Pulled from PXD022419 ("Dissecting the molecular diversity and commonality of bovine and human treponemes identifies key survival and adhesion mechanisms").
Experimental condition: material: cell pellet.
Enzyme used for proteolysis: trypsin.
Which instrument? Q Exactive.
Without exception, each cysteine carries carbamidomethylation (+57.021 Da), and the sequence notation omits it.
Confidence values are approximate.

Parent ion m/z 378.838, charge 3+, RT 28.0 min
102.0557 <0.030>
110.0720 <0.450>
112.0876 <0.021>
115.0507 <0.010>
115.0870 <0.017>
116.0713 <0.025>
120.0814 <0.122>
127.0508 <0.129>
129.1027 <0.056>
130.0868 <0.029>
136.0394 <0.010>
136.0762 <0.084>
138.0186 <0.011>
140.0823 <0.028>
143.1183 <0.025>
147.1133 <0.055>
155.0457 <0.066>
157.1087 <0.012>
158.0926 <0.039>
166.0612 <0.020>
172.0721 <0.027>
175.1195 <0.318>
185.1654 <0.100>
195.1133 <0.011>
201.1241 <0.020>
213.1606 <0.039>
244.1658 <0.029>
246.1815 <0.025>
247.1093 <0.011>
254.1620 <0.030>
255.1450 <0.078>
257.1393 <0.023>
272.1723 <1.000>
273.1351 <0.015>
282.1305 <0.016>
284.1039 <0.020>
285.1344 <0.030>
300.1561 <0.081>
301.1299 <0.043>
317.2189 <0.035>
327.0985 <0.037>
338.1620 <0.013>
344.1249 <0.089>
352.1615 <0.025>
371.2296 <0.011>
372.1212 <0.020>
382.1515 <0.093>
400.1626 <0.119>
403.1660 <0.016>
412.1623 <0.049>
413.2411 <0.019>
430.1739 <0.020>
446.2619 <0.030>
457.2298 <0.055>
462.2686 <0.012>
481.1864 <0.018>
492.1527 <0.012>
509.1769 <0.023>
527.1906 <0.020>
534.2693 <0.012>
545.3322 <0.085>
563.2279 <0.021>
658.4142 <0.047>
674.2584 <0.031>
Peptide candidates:
* GNEYHFDPR: 0.95
Modified residues: none
Molecular formula: C50H67N15O16
Bond coverage: 4 of 8
From protein: tyrosine ammonia-lyase (HMPREF9195_00718, A0AA87TFD7)
Protein positions: 234-242
Assigned peaks:
y1: 175.1195
y2: 272.1723
y4: 534.2693
b2: 172.0721
y1-H2O: 157.1087
y1-NH3: 158.0926
y2-H2O: 254.1620
y2-NH3: 255.1450
b2-NH3: 155.0457
int HF-CO: 257.1393
int YH-CO: 273.1351
int HF: 285.1344
int YH: 301.1299
int HFD: 400.1626
int EYH-H2O: 412.1623
int EYH: 430.1739
int YHFD: 563.2279
immonium E: 102.0557
immonium H: 110.0720
immonium R-NH3: 112.0876
immonium F: 120.0814
immonium Y: 136.0762